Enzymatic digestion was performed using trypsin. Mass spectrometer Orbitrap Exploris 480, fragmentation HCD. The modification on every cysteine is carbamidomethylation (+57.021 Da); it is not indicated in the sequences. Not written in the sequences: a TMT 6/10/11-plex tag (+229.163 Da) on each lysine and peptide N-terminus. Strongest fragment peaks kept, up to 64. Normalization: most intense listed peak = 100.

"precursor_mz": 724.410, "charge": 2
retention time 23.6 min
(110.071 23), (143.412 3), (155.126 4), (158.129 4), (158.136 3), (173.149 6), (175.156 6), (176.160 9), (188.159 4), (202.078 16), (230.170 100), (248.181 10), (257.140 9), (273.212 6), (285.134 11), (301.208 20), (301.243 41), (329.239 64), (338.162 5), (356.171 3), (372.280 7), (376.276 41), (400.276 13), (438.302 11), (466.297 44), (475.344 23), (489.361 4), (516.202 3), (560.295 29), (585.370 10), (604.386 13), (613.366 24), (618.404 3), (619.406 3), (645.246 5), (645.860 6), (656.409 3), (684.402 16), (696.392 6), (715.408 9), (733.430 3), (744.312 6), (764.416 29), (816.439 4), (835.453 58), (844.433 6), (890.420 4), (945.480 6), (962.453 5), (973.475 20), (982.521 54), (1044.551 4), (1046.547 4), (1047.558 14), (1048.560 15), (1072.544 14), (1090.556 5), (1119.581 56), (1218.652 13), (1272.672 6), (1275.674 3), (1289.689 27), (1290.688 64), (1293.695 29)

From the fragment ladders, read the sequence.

The precursor at m/z 724.410 with charge 2+ has a neutral mass of 1446.805 Da.

The y series goes from the C-terminus, and its starting value is water plus a proton (19.018):
y1 376.276: +357.258 = K(+229.16)
y2 475.344: +99.068 = V
y3 604.386: +129.042 = E
y4 764.416: +160.030 = C(+57.02)
y5 835.453: +71.037 = A
y6 982.521: +147.068 = F
y7 1119.581: +137.060 = H
From the final y ion to the full peptide (MH+): 328.23 = V with the terminal +229.16

b-ion ladder, read starting at the N-terminus, from a single proton (1.007):
b1 329.239: +328.232 = V with the terminal +229.16
b2 466.297: +137.058 = H
b3 613.366: +147.069 = F
b4 684.402: +71.036 = A
b5 844.433: +160.031 = C(+57.02)
b6 973.475: +129.042 = E
b7 1072.544: +99.069 = V
Interval from the last b ion to the full peptide (MH+ less H2O): 357.26 = K(+229.16)

VHFACEVK is the matched peptide, and its calculated mass is 1446.806 Da.

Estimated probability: 99%
Identified fragments: 376.276: y(1)+; 475.344: y(2)+; 604.386: y(3)+; 764.416: y(4)+; 835.453: y(5)+; 982.521: y(6)+; 1119.581: y(7)+; 560.295: y(7)++; 329.239: b(1)+; 466.297: b(2)+; 613.366: b(3)+; 684.402: b(4)+; 844.433: b(5)+; 973.475: b(6)+; 1072.544: b(7)+; 301.243: a(1)+; 438.302: a(2)+; 585.370: a(3)+; 656.409: a(4)+; 816.439: a(5)+; 945.480: a(6)+; 1044.551: a(7)+; 715.408: precursor-H2O++; 257.140: int(HF-CO); 285.134: int(HF); 356.171: int(HFA); 516.202: int(HFAC); 110.071: H immonium; 230.170: whole tag